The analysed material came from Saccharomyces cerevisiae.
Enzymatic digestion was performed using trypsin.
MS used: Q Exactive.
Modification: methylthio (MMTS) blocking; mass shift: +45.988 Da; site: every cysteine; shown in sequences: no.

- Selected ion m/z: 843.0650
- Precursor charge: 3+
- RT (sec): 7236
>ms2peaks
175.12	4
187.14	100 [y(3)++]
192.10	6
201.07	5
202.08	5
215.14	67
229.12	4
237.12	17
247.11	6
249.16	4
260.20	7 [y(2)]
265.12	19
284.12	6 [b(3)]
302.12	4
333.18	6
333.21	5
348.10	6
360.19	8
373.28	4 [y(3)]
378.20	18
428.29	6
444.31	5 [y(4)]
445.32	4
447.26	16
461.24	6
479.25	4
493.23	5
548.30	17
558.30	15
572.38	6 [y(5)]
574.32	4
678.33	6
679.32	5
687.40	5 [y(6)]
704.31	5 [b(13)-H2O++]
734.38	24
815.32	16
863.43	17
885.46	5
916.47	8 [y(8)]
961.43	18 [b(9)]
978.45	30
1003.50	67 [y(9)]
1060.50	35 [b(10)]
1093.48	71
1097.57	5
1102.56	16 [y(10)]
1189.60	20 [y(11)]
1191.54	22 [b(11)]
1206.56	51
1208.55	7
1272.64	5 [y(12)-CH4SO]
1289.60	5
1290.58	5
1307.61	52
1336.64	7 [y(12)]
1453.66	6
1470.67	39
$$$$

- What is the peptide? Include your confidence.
  GPEPSHIDQVMM(ox)SVSDNDQALIK
Confidence: high
Could also be: none

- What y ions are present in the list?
  y2, y3, y4, y5, y6, y8, y9, y10, y11 and y12.